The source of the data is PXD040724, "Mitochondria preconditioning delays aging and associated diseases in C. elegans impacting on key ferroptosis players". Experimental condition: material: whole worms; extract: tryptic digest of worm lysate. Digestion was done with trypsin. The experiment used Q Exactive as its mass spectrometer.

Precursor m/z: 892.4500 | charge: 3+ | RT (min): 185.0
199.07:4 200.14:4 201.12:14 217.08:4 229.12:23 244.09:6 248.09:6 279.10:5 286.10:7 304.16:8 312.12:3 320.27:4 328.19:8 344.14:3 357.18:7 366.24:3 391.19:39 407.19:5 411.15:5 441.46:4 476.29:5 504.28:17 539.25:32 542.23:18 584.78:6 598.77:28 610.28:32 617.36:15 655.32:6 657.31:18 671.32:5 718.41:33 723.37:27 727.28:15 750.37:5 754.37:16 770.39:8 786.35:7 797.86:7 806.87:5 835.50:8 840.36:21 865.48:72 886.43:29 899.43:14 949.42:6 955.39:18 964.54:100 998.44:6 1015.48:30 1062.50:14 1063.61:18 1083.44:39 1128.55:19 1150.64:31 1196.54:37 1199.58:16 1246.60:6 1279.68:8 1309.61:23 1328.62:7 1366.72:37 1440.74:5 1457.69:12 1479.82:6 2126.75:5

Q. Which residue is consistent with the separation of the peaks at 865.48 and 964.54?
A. Subtraction gives 99.06, which matches the residue mass of valine (V) (99.07).

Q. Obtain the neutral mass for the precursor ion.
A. 2674.328 Da, i.e. (m/z − 1.00728) × 3.

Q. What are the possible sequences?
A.
- VHC[Carbamidomethyl]QSDIDQLLSESVVFTLLSER: firm, 99%

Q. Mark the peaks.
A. y8 at 964.54; y7 at 865.48; y3 at 391.19; b9 at 1083.44; y12 at 1366.72; b10 at 1196.54; y6 at 718.41; y10 at 1150.64; prec-H2O+++ at 886.43; b10++ at 598.77; b11 at 1309.61; b7 at 840.36; y9 at 1063.61; b9++ at 542.23; b8 at 955.39; y4 at 504.28; y5 at 617.36; b6 at 727.28; internal LS at 201.12; y2 at 304.16; y11 at 1279.68; internal IDQ at 357.18; b14-H2O++ at 797.86; internal DQ at 244.09; y13 at 1479.82; b11++ at 655.32; b14++ at 806.87; internal SE at 217.08; internal SE-H2O at 199.07; internal DID at 344.14
Probable second peptide in the scan: LDVEEALEYLAKYDN/2 at m/z 892.93, with b2 at 229.12; y2 at 248.09; b3 at 328.19; y3 at 411.15; y4 at 539.25; y5 at 610.28; b6 at 657.31; y6 at 723.37; b7 at 770.39; b8 at 899.43; y8 at 1015.48; b9 at 1062.50; y9 at 1128.55